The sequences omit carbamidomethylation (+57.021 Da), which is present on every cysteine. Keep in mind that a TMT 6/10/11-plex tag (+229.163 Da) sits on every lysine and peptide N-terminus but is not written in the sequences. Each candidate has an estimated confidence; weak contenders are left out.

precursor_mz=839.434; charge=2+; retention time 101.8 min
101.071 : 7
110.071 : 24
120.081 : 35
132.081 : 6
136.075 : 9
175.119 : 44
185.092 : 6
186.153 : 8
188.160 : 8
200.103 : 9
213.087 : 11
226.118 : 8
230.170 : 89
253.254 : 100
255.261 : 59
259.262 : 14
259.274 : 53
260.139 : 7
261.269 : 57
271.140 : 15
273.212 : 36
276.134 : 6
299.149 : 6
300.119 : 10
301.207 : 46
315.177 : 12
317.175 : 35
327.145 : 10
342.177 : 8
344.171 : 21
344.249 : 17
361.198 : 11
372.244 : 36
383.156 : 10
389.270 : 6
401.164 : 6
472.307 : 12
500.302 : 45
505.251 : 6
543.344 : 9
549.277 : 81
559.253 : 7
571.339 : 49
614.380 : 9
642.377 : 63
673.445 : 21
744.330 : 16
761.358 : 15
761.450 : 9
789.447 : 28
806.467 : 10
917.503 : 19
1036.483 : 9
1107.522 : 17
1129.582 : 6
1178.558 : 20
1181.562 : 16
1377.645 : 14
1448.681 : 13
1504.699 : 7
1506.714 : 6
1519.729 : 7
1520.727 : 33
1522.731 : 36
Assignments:
m/z 230.170: intact tag
m/z 549.277: y4
m/z 642.377: b5
m/z 571.339: b4
m/z 301.207: b1
m/z 500.302: b3
m/z 175.119: y1
m/z 273.212: a1
m/z 372.244: b2
m/z 120.081: imm. F
m/z 789.447: b6
m/z 344.171: y2-NH3
m/z 1178.558: y10
m/z 917.503: b7
m/z 344.249: a2
m/z 1107.522: y9
m/z 744.330: y6-NH3
m/z 761.358: y6
m/z 271.140: internal AQA
m/z 1377.645: y12
m/z 472.307: a3
m/z 361.198: y2
m/z 213.087: internal PD
m/z 300.119: internal PDS
m/z 614.380: a5
m/z 543.344: a4
m/z 200.103: internal AQ
m/z 1036.483: y8
m/z 761.450: a6
m/z 342.177: internal AQAA
m/z 226.118: internal QP
m/z 101.071: imm. Q
m/z 276.134: internal FQ
m/z 1129.582: b9
m/z 401.164: internal PDST
m/z 185.092: internal PD-CO
Candidate: AAQAAFQPDSTWR (0.99)
Modifications: only the fixed ones; Theoretical neutral mass: 1676.8474 Da; Bond coverage: 10 of 12; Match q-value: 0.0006; Precursor neutral mass: 1676.853 Da

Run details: Sampled organism(s): Mytilus galloprovincialis. The sample: run type: fraction series; material: hemocytes; tmt mix: 5 control and 5 Vibrio splendidus infected pools; fraction: high pH fraction 5. The digest was prepared with trypsin. The peptides were measured on LTQ Orbitrap Elite.